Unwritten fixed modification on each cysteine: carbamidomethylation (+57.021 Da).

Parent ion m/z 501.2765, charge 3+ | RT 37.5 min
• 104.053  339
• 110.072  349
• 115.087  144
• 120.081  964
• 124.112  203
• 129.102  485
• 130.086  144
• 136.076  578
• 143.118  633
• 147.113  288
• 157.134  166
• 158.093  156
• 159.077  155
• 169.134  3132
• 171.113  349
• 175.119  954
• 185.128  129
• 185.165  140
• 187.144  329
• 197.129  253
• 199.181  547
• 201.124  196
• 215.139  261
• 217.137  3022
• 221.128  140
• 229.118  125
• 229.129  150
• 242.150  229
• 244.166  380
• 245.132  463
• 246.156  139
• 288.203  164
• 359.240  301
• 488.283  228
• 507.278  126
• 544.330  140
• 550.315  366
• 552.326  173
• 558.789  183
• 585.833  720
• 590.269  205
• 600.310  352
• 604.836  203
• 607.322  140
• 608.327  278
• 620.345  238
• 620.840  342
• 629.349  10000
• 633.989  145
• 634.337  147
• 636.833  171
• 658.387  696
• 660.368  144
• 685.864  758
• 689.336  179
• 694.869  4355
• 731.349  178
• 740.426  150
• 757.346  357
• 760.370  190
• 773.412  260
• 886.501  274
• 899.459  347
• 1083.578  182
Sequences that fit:
1. IMSAGRLN[Deamidated]GIEIAR (0.99)
PTMs: deamidation on N8
Calculated mass: 1500.8082 Da
Precursor error: -0.4 ppm
Backbone bonds with an ion: 11 of 13
Protein match: Small ribosomal subunit protein uS3 (rpsC, Q0K625)
Order taken from the database: G5-R6, G9-I10
Ions assigned: 104.053 [M immonium], 143.118 [int GI-CO], 157.134 [int IA-CO], 158.093 [y1-NH3], 159.077 [int SA], 171.113 [int GI], 175.119 [y1], 185.128 [int IA], 201.124 [int LN[Deamidated]-CO], 217.137 [a2], 229.118 [int LN[Deamidated]], 229.129 [y2-NH3], 245.132 [b2], 246.156 [y2], 359.240 [y3], 488.283 [y4], 550.315 [y10++], 585.833 [y11++], 620.345 [y12-H2O++], 620.840 [y12-NH3++], 629.349 [y12++], 658.387 [y6], 685.864 [y13-H2O++], 694.869 [y13++], 773.412 [y7], 886.501 [y8]

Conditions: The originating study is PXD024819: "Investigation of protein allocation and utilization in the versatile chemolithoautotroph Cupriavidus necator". Biological source: Cupriavidus necator H16. Conditions of this sample: strain: H16 (DSM 428); genome: GCA_000009285.2; material: whole cells; setting: chemostat steady state; medium: minimal medium, ammonium limitation (fructose carbon source); dilution rate: 0.20 per hour. The digestion used trypsin. The peptide ions were fragmented by HCD; the mass spectrometer was Q Exactive HF.